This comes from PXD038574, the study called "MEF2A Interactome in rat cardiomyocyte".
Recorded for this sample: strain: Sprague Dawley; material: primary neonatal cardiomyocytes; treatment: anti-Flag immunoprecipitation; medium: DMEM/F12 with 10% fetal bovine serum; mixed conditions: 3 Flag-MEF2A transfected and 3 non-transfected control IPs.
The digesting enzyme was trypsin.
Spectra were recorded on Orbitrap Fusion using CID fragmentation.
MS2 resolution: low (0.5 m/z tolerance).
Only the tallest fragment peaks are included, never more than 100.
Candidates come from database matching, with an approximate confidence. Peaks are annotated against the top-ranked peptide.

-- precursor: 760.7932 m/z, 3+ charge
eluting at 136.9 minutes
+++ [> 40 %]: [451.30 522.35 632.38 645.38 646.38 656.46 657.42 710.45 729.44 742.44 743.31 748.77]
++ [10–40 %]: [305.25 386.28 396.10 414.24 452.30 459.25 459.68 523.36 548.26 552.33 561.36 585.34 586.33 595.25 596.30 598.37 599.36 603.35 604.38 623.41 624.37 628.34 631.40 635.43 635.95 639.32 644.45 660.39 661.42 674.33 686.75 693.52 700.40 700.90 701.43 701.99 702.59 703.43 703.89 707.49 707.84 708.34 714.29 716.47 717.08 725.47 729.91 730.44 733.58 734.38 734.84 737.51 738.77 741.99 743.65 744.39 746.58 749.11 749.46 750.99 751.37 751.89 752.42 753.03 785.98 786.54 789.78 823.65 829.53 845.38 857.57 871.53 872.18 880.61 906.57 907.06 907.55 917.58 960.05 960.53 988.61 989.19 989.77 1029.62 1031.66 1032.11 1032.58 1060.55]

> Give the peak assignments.
- 451.30: y1 +K[+304.2054]
- 522.35: y2 +A
- 623.41: y3 +T
- 710.45: y4 +S
- 880.61: y6 +GL
- 960.05: y18²⁺
- 645.38: b4
- 857.57: b6 +VI
- 644.45: b12²⁺
- 700.90: b13²⁺ +L
- 729.44: b14²⁺ +G
- 785.98: b15²⁺ +L
- 906.57: b18-H2O²⁺
- 829.53: b16²⁺ or a6
- 452.30: y1 M+1
- 523.36: y2 M+1
- 624.37: y3 M+1

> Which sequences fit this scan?
[+304.2054]-GLVAVITGGASGLGLSTAK[+304.2054]
Match probability: 99%
Alternative assignments: none